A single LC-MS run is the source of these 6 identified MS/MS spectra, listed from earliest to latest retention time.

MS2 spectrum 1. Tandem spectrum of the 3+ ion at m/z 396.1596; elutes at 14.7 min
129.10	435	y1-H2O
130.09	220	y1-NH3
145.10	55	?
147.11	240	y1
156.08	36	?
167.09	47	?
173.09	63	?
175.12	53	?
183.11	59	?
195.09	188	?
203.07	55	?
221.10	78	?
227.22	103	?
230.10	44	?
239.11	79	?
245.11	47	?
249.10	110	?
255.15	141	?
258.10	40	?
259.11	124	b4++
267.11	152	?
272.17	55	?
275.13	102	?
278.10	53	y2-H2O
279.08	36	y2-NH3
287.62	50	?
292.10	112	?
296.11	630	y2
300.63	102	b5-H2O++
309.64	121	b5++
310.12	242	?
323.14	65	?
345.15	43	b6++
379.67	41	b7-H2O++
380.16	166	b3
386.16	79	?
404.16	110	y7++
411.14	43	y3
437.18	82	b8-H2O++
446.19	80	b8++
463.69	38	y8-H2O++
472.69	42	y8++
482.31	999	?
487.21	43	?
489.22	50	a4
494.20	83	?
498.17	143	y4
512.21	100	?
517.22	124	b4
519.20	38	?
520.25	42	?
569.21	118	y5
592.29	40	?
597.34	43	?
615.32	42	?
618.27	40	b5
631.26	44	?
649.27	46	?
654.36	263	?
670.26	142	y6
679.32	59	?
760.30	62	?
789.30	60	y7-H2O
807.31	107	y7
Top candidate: [+42.0106]-AEHHTASDC[+45.9877]K, 90%
Another precursor seems to contribute: HGDPIPR (2+, m/z 396.21): y1 175.12, b2 195.09, y2 272.17, b3 310.12, y4 482.31, b5 520.25, y5 597.34, y6 654.36

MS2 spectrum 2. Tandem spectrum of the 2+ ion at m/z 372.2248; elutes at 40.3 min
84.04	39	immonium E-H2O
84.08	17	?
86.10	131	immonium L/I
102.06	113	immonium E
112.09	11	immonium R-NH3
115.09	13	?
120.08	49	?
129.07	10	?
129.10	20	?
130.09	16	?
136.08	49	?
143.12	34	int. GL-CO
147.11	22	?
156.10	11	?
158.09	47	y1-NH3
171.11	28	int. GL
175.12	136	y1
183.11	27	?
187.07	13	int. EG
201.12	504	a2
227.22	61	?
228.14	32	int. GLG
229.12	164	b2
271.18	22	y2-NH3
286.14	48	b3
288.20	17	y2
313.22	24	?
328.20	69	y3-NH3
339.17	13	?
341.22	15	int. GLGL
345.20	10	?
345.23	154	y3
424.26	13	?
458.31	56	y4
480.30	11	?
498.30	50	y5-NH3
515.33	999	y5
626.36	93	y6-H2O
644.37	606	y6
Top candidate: VEGLGLR, 99%
Modifications: none
Elemental formula: C32H58N10O10
Precursor mass error: +1.8 ppm
Intensity explained: 90%
Cleavages seen: 6 of 6

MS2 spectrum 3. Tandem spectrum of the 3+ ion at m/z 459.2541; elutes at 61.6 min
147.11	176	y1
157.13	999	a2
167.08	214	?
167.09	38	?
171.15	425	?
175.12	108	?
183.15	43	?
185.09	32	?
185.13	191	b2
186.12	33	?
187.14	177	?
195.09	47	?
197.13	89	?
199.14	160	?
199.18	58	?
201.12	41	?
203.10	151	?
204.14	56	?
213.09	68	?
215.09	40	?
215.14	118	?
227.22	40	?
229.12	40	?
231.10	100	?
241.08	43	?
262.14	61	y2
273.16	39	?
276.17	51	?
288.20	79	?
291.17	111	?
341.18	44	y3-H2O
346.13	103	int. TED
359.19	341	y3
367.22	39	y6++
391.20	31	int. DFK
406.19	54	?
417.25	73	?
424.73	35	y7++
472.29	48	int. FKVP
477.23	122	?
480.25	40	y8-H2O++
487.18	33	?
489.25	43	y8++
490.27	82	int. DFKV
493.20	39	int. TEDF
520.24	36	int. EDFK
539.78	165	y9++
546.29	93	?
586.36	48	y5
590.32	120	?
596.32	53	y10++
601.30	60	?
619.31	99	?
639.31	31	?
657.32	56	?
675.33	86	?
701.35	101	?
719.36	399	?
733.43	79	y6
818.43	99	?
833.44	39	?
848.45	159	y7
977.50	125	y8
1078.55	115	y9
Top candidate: AIITEDFKVPDK, 99%
Modifications: none
Elemental formula: C63H102N14O20
Precursor mass error: +0.7 ppm
Intensity explained: 44%
Cleavages seen: 9 of 11

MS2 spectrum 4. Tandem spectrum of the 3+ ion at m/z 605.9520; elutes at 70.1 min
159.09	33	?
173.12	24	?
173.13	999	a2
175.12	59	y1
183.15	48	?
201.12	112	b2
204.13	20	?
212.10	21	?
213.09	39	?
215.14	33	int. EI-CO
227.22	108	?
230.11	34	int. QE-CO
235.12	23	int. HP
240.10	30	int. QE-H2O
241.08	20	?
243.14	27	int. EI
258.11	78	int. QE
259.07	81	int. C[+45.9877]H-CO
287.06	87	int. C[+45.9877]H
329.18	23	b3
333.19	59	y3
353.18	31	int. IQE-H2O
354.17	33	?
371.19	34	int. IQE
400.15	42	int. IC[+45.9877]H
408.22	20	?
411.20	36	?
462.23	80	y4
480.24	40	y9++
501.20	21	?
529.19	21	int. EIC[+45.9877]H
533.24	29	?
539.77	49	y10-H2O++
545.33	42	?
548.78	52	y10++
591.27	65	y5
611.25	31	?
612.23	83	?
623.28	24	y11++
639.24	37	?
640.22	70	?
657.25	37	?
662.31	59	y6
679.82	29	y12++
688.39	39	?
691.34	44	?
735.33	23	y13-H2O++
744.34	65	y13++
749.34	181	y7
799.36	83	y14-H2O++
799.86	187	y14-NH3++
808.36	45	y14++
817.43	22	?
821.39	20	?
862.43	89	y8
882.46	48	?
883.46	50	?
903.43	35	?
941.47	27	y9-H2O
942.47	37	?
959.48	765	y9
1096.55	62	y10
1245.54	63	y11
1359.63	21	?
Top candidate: SIQEIC[+45.9877]HPLSAEESAR, 90%

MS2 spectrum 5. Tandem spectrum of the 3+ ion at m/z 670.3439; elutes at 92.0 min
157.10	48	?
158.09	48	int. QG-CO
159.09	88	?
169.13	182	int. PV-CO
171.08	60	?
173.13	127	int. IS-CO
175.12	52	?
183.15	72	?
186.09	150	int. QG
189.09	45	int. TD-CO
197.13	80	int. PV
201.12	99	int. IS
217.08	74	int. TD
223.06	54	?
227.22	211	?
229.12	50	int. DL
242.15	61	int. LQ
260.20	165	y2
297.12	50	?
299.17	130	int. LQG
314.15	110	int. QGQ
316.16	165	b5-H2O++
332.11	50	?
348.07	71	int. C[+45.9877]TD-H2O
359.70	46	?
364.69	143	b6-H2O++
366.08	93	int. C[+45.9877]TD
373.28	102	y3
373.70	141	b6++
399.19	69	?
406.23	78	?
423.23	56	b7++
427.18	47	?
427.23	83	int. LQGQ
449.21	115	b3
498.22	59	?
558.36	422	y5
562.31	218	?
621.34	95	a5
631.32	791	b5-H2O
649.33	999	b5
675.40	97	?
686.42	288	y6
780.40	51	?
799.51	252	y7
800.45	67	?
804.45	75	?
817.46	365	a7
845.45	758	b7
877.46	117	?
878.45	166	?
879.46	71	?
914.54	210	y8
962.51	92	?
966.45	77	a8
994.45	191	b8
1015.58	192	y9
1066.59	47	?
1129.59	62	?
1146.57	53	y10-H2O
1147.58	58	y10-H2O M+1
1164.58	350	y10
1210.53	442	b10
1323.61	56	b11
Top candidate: RYEISPVC[+45.9877]TDLQGQILK, 90%

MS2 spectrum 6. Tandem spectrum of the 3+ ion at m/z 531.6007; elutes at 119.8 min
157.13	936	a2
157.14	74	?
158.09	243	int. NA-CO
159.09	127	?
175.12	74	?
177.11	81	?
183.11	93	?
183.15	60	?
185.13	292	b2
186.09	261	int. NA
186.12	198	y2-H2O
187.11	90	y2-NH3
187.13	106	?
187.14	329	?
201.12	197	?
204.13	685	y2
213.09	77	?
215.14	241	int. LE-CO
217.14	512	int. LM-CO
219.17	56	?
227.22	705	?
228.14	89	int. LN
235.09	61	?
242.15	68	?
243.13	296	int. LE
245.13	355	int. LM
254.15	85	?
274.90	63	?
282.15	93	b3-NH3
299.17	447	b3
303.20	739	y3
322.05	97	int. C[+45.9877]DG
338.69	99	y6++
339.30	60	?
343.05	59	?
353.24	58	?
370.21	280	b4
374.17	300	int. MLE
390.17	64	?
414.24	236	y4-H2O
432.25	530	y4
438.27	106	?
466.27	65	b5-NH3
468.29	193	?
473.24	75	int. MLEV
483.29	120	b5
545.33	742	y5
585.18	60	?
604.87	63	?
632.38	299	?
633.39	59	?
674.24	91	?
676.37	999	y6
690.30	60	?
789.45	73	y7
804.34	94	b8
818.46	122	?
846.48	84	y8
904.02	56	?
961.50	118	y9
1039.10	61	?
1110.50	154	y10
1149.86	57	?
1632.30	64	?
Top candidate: ALNALC[+45.9877]DGLMLEVGK, 90%

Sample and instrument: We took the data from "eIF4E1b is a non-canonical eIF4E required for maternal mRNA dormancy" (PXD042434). The origin of the sample is Danio rerio. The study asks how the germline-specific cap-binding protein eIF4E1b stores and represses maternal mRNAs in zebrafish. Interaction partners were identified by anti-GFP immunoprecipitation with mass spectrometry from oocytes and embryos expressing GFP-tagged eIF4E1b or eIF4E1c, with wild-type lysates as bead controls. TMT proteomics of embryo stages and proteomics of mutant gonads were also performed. Anti-GFP agarose immunoprecipitation from oocyte or embryo lysates, on-bead tryptic digestion; nanoLC (PepMap C18, 120 min gradient) on Orbitrap Exploris 480 or Orbitrap Eclipse with FAIMS, data-dependent acquisition. Peptides were generated by digestion with trypsin. Fragmentation method: HCD.